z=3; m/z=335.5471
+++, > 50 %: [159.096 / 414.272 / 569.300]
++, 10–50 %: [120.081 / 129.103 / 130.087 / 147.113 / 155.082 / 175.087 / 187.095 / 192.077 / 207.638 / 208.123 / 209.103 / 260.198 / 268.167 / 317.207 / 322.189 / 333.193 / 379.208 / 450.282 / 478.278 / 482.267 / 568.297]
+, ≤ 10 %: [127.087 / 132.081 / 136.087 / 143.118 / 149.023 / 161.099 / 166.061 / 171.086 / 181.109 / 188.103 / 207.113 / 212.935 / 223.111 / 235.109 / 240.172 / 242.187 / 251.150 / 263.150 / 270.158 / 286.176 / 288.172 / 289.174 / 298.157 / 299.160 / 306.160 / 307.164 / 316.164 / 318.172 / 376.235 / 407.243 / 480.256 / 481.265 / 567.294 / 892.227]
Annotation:
y1 +K	147.11
y2 +L	260.20
y4 +PG	414.27
y4++	207.64
b2 +AH	209.10
b3 +L	322.19
b4 +G	379.21
b5 +V	478.28
y1-H2O	129.10
y1-NH3	130.09
y2-H2O	242.19
a2	181.11
a5	450.28
IPG internal	268.17
HLGV internal	407.24
Ranking:
1. AHLGVIPGLK (0.99)
Precursor error: +1.6 ppm; Bonds covered: 7 of 9; Protein match: Phosphate ABC transporter, phosphate-binding protein (BruAb1_2113, Q57AC5); Residues: 292-301; Species: Brucella abortus; Observed mass: 1003.619 Da

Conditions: Derived from Brucella abortus. Experimental condition: strain: 104-M; material: cells. Digestion of the proteins employed trypsin. Acquired on Q Exactive.